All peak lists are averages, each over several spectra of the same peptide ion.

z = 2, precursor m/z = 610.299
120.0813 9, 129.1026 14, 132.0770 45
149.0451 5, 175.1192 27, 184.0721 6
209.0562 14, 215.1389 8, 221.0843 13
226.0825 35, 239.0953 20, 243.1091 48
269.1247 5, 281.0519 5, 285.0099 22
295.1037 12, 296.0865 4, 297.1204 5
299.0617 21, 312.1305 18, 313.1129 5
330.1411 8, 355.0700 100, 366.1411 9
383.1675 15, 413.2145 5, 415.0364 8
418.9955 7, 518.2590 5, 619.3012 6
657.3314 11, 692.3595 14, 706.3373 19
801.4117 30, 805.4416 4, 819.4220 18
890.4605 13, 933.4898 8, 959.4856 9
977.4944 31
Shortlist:
  NQSALSS[+27.9949]SIER - 45%
  NQSALSSS[+27.9949]IER - 45%
The peaks do not settle the modification site.
Organism: Escherichia coli
Explained peaks, taking the likeliest candidate:
- 175.1192: y1
- 226.0825: b2-NH3
- 243.1091: b2
- 312.1305: b3-H2O
- 313.1129: b3-NH3
- 330.1411: b3
- 383.1675: b4-H2O
- 619.3012: y5
- 706.3373: y6
- 801.4117: y7-H2O
- 819.4220: y7
- 890.4605: y8
- 959.4856: y9-H2O
- 977.4944: y9

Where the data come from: This sample is of Escherichia coli origin. Fragmentation type: HCD.